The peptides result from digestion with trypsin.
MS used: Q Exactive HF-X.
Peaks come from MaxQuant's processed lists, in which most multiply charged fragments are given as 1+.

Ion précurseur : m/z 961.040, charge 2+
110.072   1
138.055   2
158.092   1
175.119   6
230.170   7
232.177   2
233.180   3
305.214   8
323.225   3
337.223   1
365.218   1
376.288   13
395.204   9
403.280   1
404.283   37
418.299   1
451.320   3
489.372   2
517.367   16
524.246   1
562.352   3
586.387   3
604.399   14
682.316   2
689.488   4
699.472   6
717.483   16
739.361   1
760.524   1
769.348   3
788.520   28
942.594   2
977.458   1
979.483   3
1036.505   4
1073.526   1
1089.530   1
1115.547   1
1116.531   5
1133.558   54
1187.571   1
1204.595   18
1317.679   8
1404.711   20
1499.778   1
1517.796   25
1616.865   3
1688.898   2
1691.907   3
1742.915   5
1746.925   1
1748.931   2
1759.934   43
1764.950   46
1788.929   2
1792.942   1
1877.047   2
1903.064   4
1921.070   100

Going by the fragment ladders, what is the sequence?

Charge 2+ and m/z 961.040 put the neutral mass of the precursor at 1920.065 Da.

y-ion series, C-terminus onward, starting at 19.018 (water plus a proton):
y1 175.119: +156.101 = R
y3 395.204: +220.085 = maybe G + Y; order not shown
y4 524.246: +129.042 = E
y6 682.316: +158.070 = maybe A + S, or G + T; order not shown
y7 769.348: +87.032 = S
y9 979.483: +210.135 = maybe L/I + P; order not shown
y10 1036.505: +57.022 = G
y11 1133.558: +97.053 = P
y12 1204.595: +71.037 = A
y13 1317.679: +113.084 = L/I
y14 1404.711: +87.032 = S
y15 1517.796: +113.085 = L/I
The whole peptide (MH+) lies 403.28 above the last y ion, matching V with the terminal +304.21

The b series is read from the N-terminus and starts from a proton (1.007):
b1 404.283: +403.276 = V with the terminal +304.21
b2 517.367: +113.084 = L/I
b3 604.399: +87.032 = S
b4 717.483: +113.084 = L/I
b5 788.520: +71.037 = A
b7 942.594: +154.074 = maybe G + P; order not shown

The steps fix [+304.2071]-VLSLAPG{210.135}S{158.070}E{220.085}R, where a mass stands for residues that they leave open. L stands for leucine or isoleucine, which have the same mass.

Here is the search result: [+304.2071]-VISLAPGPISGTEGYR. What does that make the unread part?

PI weighs 210.137, for the gap of 210.135.
GT weighs 158.069, for the gap of 158.070.
GY weighs 220.085, for the gap of 220.085.
Total: 1920.064 Da calculated, 1920.065 Da from the precursor.

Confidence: secure, 99%
Identified fragments: 175.119 -> y1, 395.204 -> y3, 524.246 -> y4, 682.316 -> y6, 769.348 -> y7, 979.483 -> y9, 1036.505 -> y10, 1133.558 -> y11, 1204.595 -> y12, 1317.679 -> y13, 1404.711 -> y14, 1517.796 -> y15, 404.283 -> b1, 517.367 -> b2, 604.399 -> b3, 717.483 -> b4, 788.520 -> b5, 942.594 -> b7, 158.092 -> y1-NH3, 1115.547 -> y11-H2O, 1116.531 -> y11-NH3, 1187.571 -> y12-NH3, 1499.778 -> y15-H2O, 586.387 -> b3-H2O, 699.472 -> b4-H2O, 376.288 -> a1, 489.372 -> a2, 689.488 -> a4, 760.524 -> a5, 1921.070 -> p, 365.218 -> internal PGPI, 305.214 -> intact tag